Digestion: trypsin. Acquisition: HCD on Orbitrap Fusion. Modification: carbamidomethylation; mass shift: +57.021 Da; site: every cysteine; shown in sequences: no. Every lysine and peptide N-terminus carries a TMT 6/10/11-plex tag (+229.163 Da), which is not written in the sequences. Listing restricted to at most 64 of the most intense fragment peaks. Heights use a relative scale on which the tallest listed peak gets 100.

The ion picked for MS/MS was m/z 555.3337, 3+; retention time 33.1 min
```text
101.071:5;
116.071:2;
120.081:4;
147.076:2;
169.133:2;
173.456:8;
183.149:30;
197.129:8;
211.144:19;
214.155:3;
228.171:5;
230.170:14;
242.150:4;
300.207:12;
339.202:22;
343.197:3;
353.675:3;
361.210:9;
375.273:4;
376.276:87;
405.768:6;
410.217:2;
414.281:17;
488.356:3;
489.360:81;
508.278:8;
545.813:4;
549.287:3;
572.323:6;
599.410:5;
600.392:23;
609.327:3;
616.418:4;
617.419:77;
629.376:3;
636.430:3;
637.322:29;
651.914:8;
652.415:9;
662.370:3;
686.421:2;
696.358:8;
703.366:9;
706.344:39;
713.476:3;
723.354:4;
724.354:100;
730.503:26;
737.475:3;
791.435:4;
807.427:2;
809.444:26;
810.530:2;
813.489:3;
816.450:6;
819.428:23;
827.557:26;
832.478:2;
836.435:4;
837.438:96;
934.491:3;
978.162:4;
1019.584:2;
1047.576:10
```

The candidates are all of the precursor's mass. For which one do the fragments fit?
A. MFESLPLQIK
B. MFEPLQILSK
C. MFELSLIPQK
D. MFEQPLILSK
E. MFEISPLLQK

MFESLPLQIK, labeled A. Matched b and y fragment ions: 13 for A, 4 for B, 7 for C, 4 for D and 11 for E.

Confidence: 99%
Peak labels: 101.071 is imm. Q | 120.081 is imm. F | 183.149 is int(LP-CO) | 211.144 is int(LP) | 214.155 is int(LQ-CO) | 230.170 is whole tag | 242.150 is int(LQ) | 339.202 is int(PLQ) | 361.210 is b1 | 376.276 is y1 | 405.768 is y5-NH3++ | 414.281 is y5++ | 489.360 is y2 | 508.278 is b2 | 599.410 is y3-H2O | 600.392 is y3-NH3 | 609.327 is a3 | 617.419 is y3 | 637.322 is b3 | 696.358 is a4 | 706.344 is b4-H2O | 713.476 is y4-NH3 | 724.354 is b4 | 730.503 is y4 | 809.444 is a5 | 810.530 is y5-NH3 | 819.428 is b5-H2O | 827.557 is y5 | 837.438 is b5 | 934.491 is b6 | 1019.584 is a7 | 1047.576 is b7